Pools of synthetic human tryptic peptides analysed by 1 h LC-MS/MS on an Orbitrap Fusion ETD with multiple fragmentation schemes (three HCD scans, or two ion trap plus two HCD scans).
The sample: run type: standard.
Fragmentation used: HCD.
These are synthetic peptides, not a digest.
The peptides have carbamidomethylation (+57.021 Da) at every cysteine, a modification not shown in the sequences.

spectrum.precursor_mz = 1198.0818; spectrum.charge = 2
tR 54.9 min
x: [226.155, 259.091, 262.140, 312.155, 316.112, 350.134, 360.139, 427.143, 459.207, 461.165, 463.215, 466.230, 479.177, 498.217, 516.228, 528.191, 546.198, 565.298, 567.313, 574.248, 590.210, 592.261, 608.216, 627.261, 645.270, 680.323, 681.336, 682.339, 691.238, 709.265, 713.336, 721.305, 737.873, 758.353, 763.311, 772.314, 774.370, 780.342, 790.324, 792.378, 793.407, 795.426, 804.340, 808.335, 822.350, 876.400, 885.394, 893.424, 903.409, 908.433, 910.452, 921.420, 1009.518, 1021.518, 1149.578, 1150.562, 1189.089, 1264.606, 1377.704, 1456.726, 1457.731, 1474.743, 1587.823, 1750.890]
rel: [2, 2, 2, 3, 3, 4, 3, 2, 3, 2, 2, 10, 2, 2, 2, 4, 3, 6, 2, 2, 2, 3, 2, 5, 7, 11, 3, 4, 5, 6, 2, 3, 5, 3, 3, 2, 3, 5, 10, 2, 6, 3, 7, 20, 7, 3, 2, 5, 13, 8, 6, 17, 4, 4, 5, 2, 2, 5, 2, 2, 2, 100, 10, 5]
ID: VTEEGEYIPLDQIDIDVGFDK
Est. probability: 99%
Modifications: none | Chemical formula: C107H163N23O39 | Calculated mass: 2394.1479 Da | Bonds covered: 14 of 20
Annotation:
ion	m/z
y2 +DK	262.14
y4 +GF	466.23
y5 +V	565.30
y6 +D	680.32
y7 +I	793.41
y8 +D	908.43
y9 +I	1021.52
y10 +Q	1149.58
y11 +D	1264.61
y13 +PL	1474.74
y13^2	737.87
y14 +I	1587.82
y15 +Y	1750.89
b4	459.21
b5 +G	516.23
b6 +E	645.27
b7 +Y	808.34
b8 +I	921.42
y13-H2O	1456.73
b3-H2O	312.16
b5-H2O	498.22
b6-H2O	627.26
b7-H2O	790.32
b8-H2O	903.41
a7	780.34
a8	893.42
internal-EE	259.09
internal-EEG	316.11
internal-GEY	350.13
internal-TEE	360.14
internal-GEYI	463.22
internal-EGEY	479.18
internal-PLDQI	567.31
internal-PLDQID	682.34
y13-H2O iso1	1457.73